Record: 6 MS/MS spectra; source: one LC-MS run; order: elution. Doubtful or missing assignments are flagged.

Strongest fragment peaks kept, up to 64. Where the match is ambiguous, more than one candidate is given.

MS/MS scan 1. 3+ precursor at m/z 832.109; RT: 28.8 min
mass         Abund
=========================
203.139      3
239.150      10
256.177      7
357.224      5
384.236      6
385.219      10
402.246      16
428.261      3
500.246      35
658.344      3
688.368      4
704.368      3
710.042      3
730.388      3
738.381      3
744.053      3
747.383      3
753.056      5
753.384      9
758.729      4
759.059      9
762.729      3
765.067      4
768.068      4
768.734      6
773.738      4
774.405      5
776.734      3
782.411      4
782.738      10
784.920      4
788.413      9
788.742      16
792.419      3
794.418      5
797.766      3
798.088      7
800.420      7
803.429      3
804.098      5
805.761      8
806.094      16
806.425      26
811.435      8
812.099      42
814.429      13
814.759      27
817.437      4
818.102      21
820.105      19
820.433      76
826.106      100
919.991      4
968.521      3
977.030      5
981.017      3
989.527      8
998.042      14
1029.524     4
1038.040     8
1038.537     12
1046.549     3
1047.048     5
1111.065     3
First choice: VREDRGGRRVHRFQSPAGTEAL 90%
Explained intensity: 31%
Residues whose order the peaks leave open: V1-R2, G6-R8, R9-S15, P16-E20, A21-L22
Matched peaks:
203.139,y2
239.150,b2-NH3
256.177,b2
357.224,a3
385.219,b3
500.246,b4
658.344,y7
784.920,y14++
826.106,p-H2O+++
919.991,y17++
989.527,y18-NH3++
998.042,y18++
1046.549,y19-H2O++
1047.048,y19-NH3++
1111.065,y20-H2O++

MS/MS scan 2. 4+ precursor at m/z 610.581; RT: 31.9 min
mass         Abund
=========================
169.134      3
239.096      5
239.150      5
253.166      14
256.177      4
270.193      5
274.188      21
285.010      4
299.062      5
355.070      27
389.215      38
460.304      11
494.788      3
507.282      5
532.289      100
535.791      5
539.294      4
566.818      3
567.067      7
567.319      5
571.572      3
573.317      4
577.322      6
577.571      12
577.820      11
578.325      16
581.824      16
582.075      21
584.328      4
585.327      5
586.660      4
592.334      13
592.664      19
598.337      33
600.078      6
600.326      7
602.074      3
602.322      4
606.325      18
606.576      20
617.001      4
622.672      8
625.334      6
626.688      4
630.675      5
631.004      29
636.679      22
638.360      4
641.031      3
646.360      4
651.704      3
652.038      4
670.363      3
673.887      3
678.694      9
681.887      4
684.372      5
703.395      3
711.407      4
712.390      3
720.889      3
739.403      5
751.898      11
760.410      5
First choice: LRFDPVRGEVPPRYPRDVRD 90%
Explained intensity: 37%
Residues whose order the peaks leave open: L1-R2, F3-D4, P5-E9, P11-D17, V18-D20
Matched peaks:
253.166,b2-NH3
270.193,b2
389.215,y3
532.289,b4
535.791,b9++
539.294,PVRGE internal
585.327,b10++
606.325,p-NH3++++
606.576,p-NH3++++ isotope
625.334,b11-NH3++
636.679,y16+++
638.360,PVRGEV internal
684.372,b17+++

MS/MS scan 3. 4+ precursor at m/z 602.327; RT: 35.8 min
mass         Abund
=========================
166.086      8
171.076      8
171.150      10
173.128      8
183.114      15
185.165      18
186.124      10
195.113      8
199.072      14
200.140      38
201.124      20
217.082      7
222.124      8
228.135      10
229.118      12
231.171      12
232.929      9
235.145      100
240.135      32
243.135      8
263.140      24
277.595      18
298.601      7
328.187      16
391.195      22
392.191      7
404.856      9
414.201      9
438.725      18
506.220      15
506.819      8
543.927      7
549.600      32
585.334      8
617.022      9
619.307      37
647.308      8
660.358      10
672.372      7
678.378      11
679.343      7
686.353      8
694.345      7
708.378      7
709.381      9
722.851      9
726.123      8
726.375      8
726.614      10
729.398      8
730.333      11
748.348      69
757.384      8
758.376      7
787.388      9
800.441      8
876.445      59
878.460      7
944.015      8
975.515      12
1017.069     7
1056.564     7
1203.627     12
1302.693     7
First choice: YVEKGTQGKIVDLVKELDRDT 99%
Explained intensity: 50%
Residues whose order the peaks leave open: Y1-V2, G5-I10, D12-L13, R19-T21
Matched peaks:
186.124,KG internal
201.124,VE-CO internal
217.082,y2-H2O
229.118,VE internal
235.145,a2
243.135,EL internal
263.140,b2
328.187,IVD internal
391.195,y3
438.725,y7++
506.220,y4
619.307,y5
672.372,y18+++
730.333,y6-H2O
748.348,y6
876.445,y7
944.015,y17++
975.515,y8
1203.627,y10
1302.693,y11

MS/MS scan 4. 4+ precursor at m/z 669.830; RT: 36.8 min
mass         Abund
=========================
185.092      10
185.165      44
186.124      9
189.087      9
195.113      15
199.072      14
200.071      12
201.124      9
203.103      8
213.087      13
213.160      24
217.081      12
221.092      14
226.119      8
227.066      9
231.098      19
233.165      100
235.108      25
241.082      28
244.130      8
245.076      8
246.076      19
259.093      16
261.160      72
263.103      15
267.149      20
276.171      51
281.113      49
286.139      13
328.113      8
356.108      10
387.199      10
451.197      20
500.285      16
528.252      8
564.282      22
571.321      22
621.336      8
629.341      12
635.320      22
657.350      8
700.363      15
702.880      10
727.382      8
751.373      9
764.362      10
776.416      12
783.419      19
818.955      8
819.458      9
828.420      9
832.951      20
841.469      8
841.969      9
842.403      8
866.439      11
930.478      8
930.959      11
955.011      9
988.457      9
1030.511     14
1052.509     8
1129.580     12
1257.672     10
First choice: IFFKGKWERPFEVKDTEEEDF 60%
Matched peaks:
233.165,a2
261.160,b2
263.103,y2-H2O
281.113,y2
783.419,b12++
832.951,b13++

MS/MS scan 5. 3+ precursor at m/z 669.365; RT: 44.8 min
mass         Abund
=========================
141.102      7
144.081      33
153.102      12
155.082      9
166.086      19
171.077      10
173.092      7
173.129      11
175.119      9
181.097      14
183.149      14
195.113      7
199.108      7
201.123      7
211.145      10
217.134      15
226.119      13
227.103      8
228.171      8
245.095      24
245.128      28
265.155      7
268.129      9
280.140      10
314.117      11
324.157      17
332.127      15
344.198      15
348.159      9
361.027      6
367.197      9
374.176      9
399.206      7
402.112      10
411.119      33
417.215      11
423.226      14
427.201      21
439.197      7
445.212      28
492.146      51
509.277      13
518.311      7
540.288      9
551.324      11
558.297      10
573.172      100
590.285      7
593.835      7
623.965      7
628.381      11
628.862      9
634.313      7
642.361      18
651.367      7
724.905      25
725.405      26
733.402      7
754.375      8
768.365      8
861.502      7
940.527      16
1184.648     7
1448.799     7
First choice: IPM(ox)SIPPEVKFNKPFVF 90%
Explained intensity: 22%
Residues whose order the peaks leave open: I1-P2, M3-S4, P6-K13, P14-F15
Matched peaks:
166.086,y1
183.149,a2
211.145,b2
265.155,y2
417.215,a4
427.201,b4-H2O
445.212,b4
509.277,y4
540.288,b5-H2O
558.297,b5
724.905,y12++
725.405,y12++ isotope
1448.799,y12

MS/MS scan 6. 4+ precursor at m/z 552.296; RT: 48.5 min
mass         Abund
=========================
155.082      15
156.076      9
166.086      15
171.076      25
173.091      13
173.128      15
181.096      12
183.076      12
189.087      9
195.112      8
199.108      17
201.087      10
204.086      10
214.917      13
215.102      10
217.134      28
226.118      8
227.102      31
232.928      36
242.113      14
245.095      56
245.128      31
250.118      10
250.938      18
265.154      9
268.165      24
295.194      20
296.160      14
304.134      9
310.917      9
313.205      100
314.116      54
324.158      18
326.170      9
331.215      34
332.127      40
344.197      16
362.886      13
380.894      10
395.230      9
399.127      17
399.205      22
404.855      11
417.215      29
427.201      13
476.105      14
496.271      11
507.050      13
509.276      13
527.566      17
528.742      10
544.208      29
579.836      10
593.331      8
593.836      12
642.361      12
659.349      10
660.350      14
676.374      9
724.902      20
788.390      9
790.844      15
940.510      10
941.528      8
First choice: EAIPM(ox)SIPPEVKFNKPFVF 90%
Explained intensity: 10%
Residues whose order the peaks leave open: E1-A2, I3-I7, P9-K15, P16-F17
Matched peaks:
166.086,y1
173.091,a2
183.076,b2-H2O
201.087,b2
265.154,y2
296.160,b3-H2O
509.276,y4
676.374,y11++
724.902,y12++

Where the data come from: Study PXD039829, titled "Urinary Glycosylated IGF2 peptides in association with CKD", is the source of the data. The sample analysed here came from Homo sapiens. Sample details: material: urine; method: CE-MS/MS, Orbitrap Velos, positive mode, HCD. No protease digestion was performed before the peptides were measured.